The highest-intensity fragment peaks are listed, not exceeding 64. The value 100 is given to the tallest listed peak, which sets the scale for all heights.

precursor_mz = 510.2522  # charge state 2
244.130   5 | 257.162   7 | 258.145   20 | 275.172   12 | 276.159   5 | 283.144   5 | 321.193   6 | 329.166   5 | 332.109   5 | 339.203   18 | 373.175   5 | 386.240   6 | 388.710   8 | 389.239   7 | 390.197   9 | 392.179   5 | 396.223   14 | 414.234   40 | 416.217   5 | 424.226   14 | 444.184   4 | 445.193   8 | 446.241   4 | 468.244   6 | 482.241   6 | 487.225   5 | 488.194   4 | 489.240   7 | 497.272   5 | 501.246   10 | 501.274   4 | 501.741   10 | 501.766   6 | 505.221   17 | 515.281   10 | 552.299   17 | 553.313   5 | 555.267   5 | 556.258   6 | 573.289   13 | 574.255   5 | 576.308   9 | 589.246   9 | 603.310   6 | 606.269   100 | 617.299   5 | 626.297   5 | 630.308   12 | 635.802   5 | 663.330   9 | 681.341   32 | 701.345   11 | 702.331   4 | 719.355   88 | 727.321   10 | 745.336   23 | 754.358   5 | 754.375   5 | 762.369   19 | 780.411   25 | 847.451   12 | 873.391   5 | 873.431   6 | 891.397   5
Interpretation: KEKDENEK [0.99]
Mods: none | Chemical formula: C41H70N12O18 | Precursor mass error: -3.2 ppm | Explained intensity: 19% | Cleavages seen: 7 of 7 | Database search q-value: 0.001 | Observed mass: 1018.490 Da | Residues whose order the peaks leave open: none
Assigned peaks: 276.159 -> y2 | 390.197 -> y3 | 762.369 -> y6 | 891.397 -> y7 | 258.145 -> b2 | 386.240 -> b3 | 501.274 -> b4 | 630.308 -> b5 | 873.391 -> b7 | 373.175 -> y3-NH3 | 745.336 -> y6-NH3 | 727.321 -> b6-NH3 | 501.246 -> precursor-H2O^2 | 501.741 -> precursor-NH3^2

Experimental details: The sample analysed here came from Flavobacterium sp. F52. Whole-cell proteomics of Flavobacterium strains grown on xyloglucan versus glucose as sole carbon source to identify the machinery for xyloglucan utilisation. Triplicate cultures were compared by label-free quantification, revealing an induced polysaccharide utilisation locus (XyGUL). Experimental condition: strain: DSM2064 (UW101); material: whole cells; medium: minimal A medium with xyloglucan. Cleaved with trypsin. Data were collected on Orbitrap Fusion.